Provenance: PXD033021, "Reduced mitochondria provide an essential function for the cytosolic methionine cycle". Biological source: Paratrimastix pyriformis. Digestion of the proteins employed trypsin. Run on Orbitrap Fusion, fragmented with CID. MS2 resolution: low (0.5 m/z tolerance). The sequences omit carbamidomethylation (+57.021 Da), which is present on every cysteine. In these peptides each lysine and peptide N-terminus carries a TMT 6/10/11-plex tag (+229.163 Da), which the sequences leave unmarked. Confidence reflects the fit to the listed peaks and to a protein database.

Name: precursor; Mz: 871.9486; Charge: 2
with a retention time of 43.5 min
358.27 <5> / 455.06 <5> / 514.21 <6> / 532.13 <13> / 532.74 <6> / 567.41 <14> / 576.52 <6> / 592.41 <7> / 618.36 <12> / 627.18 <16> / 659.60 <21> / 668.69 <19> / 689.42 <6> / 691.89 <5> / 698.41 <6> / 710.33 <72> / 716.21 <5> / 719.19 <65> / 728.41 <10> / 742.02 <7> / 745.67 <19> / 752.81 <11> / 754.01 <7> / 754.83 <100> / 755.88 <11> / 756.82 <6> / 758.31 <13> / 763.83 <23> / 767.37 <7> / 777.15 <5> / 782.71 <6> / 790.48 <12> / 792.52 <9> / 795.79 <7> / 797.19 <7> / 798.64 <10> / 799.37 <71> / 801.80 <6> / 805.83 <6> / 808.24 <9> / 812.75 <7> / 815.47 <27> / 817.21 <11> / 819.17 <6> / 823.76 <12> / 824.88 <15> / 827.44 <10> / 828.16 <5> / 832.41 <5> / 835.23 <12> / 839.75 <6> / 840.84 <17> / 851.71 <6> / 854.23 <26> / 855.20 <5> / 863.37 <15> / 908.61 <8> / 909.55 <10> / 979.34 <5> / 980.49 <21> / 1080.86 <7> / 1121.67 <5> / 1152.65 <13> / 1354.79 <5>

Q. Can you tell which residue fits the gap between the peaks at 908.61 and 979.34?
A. The separation is 70.73, consistent with alanine (A) at residue mass 71.04.

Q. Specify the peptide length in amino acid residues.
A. It has 15 residues.

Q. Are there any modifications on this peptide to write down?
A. None.

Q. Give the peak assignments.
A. b1 at 358.27 | y6 at 592.41 | b5-NH3 at 792.52 | b14²⁺ at 799.37 | y9 at 835.23 | b6 at 908.61 | b7 at 979.34

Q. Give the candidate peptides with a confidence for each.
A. QHQEGVATATTTAAQ
Assignment confidence: fairly high
Also possible: none in contention

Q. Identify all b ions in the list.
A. b1, b6, b7 and b14.